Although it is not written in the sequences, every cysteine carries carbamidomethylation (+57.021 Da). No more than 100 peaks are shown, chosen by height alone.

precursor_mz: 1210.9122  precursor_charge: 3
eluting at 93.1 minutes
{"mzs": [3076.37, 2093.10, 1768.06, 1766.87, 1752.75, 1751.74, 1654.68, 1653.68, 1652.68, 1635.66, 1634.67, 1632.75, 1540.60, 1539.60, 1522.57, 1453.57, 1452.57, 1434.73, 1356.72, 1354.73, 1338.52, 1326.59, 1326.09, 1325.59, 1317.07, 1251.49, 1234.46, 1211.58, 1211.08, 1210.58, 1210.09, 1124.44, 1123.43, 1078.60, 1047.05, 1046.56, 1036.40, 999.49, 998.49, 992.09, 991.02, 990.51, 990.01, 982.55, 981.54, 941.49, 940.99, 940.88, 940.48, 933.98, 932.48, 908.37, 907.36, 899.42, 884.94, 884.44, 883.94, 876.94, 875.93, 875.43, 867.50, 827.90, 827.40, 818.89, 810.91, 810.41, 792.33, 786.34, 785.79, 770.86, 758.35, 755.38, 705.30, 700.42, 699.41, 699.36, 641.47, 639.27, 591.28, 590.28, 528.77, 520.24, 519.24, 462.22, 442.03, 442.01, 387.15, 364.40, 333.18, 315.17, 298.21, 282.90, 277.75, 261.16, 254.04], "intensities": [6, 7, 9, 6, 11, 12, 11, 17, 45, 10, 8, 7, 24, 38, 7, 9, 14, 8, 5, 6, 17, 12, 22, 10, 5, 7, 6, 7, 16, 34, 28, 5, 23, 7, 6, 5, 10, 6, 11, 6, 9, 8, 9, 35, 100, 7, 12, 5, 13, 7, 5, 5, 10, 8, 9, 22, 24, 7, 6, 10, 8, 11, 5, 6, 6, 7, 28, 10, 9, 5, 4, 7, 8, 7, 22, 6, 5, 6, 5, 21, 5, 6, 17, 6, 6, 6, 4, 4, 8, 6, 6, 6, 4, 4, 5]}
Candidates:
- LIAASSRPANPPGSDGQFLVLSNSQSEDSDAGEEGK [high]
PTMs: none; Intensity explained: 73%; Backbone bonds with an ion: 23 of 35; Protein's organism: Sparus aurata; Observed mass: 3629.715 Da; Residues the ladder does not order: L1-A3, A4-R7, P8-A9, P12-D15, G16-Q17, E34-K36
Peak annotations: 261.16 = internal FL, 298.21 = b3+, 315.17 = y3-H2O+, 333.18 = y3+, 387.15 = internal AGEE, 462.22 = y4+, 519.24 = y5+, 520.24 = y5+ isotope, 590.28 = y6+, 591.28 = y6+ isotope, 699.41 = b7+, 700.42 = b7+ isotope, 705.30 = y7+, 792.33 = y8+, 810.41 = b17++, 810.91 = b17++ isotope, 867.50 = b9+, 875.43 = b18-NH3++, 875.93 = b18-NH3++ isotope, 883.94 = b18++, 884.44 = b18++ isotope, 884.94 = b18++ 2nd isotope, 907.36 = y9+, 908.37 = y9+ isotope, 940.48 = b19++, 940.99 = b19++ isotope, 941.49 = b19++ 2nd isotope, 981.54 = b10+, 982.55 = b10+ isotope, 990.01 = b20++, 990.51 = b20++ isotope, 991.02 = b20++ 2nd isotope, 1036.40 = y10+, 1046.56 = b21++, 1078.60 = b11+, 1123.43 = y11+, 1124.44 = y11+ isotope, 1234.46 = y12-NH3+, 1251.49 = y12+, 1317.07 = y26-NH3++, 1325.59 = y26++, 1326.09 = y26++ isotope, 1326.59 = y26++ 2nd isotope, 1338.52 = y13+, 1434.73 = b15+, 1452.57 = y14+, 1453.57 = y14+ isotope, 1522.57 = y15-NH3+, 1539.60 = y15+, 1540.60 = y15+ isotope, 1634.67 = y16-H2O+, 1635.66 = y16-NH3+, 1652.68 = y16+, 1653.68 = y16+ isotope, 1654.68 = y16+ 2nd isotope, 1751.74 = y17+, 1752.75 = y17+ isotope, 1766.87 = b18+

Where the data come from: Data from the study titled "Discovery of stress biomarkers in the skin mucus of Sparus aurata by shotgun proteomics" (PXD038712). Material from Sparus aurata was analysed. Sample details: material: skin mucus; treatment: hypoxia. The digesting enzyme was trypsin. MS instrument: Q Exactive.